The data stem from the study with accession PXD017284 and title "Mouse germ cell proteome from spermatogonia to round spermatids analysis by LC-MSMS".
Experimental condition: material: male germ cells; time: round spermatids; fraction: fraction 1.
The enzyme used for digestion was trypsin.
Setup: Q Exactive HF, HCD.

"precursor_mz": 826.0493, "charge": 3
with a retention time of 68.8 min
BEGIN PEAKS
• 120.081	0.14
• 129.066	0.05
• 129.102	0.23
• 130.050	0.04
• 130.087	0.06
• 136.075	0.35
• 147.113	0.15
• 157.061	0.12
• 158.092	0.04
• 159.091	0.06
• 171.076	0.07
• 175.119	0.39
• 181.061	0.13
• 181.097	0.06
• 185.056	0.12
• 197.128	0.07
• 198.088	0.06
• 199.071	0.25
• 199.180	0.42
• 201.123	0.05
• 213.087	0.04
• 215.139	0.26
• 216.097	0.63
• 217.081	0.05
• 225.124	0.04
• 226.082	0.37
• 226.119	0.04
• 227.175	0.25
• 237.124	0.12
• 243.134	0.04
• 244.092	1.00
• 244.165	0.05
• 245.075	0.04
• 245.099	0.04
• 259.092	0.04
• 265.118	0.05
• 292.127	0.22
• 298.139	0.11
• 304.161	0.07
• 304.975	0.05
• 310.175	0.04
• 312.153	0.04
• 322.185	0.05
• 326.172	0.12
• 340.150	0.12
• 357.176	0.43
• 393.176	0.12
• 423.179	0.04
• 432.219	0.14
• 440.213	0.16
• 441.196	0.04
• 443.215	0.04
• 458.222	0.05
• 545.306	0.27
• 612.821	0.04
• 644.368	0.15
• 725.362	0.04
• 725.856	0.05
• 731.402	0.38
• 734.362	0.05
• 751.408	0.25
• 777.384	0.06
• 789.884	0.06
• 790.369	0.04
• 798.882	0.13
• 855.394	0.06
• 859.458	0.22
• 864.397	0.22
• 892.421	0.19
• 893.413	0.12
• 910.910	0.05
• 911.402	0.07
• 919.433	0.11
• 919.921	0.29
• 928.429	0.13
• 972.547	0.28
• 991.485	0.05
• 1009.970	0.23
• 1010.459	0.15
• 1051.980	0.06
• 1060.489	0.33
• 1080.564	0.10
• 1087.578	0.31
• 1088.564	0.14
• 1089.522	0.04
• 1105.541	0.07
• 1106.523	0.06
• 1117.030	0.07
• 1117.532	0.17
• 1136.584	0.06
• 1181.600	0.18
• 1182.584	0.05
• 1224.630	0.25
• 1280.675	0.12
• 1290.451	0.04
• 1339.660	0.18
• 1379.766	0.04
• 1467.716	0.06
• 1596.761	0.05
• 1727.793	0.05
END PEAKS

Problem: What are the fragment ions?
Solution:
175.119 y1 +R
304.161 y2 +E
432.219 y3 +Q
545.306 y4 +L
644.368 y5 +V
731.402 y6 +S
859.458 y7 +Q
972.547 y8 +L
1087.578 y9 +N(+0.98)
1224.630 y10 +H
612.821 y10^2
1339.660 y11 +D
1467.716 y12 +Q
734.362 y12^2
1596.761 y13 +E
798.882 y13^2
1727.793 y14 +M
864.397 y14^2
928.429 y15^2 +Q
1009.970 y16^2 +Y
1060.489 y17^2 +T
1117.030 y18^2 +L
244.092 b2 +NE
357.176 b3 +L
458.222 b4 +T
158.092 y1-17
725.362 y12-18^2
725.856 y12-17^2
789.884 y13-18^2
790.369 y13-17^2
855.394 y14-18^2
919.433 y15-18^2
919.921 y15-17^2
1051.980 y17-17^2
226.082 b2-18
340.150 b3-17
440.213 b4-18
441.196 b4-17
216.097 a2
197.128 int LT-18
215.139 int LT
225.124 int EL-18
237.124 int TY-28
243.134 int EL
265.118 int TY
292.127 int YQ
393.176 int TYQ
136.075 imm Y
1117.532 y18^2+i

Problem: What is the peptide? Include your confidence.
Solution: NELTYQMEQDHN(+0.98)LQSVLQER
Estimated probability: 99%

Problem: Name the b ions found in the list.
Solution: b2, b3 and b4.

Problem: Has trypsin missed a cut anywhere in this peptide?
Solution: The peptide contains none.

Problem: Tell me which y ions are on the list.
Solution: y1, y2, y3, y4, y5, y6, y7, y8, y9, y10, y11, y12, y13, y14, y15, y16, y17 and y18.